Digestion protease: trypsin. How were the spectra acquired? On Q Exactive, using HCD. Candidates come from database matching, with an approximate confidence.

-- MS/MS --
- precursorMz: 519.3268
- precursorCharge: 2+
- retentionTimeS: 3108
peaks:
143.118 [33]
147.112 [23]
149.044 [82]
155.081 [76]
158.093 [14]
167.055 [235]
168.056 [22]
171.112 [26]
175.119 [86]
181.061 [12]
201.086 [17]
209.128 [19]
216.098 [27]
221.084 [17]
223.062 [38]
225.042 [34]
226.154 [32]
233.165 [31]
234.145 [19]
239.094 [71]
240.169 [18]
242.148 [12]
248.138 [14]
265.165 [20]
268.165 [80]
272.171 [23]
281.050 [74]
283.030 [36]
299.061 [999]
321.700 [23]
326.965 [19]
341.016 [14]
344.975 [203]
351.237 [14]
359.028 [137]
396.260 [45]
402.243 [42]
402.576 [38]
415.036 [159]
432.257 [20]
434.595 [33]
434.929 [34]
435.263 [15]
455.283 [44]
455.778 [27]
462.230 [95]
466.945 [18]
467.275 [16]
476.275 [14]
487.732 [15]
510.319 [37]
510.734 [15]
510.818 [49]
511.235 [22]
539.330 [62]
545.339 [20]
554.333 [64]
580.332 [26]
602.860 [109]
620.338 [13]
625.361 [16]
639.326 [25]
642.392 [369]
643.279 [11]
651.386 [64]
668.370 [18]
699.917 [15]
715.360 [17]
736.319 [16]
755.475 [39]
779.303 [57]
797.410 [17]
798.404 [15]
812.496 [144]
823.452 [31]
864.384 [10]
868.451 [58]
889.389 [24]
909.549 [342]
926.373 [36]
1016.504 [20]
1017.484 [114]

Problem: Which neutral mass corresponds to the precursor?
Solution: 1036.639 Da, obtained as 2 × (m/z − 1.00728).

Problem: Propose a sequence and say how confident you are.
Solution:
#1 KPGLPLSVAR	99%

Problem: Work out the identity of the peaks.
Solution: {"158.093": "y_1-NH3", "175.119": "y_1", "209.128": "b_2-NH3", "226.154": "b_2", "265.165": "b_3-H2O", "268.165": "int PGL", "321.700": "y_6++", "396.260": "b_4", "432.257": "y_4", "455.283": "y_9++", "510.319": "prec-H2O++", "510.818": "prec-NH3++", "545.339": "y_5", "625.361": "y_6-NH3", "642.392": "y_6", "755.475": "y_7", "812.496": "y_8", "909.549": "y_9"}
Probable second peptide in the scan: AVAEEPPGLR (2+), giving b_2 171.112, b_3 242.148, y_5 539.330, y_6 668.370, y_7 797.410, y_8 868.451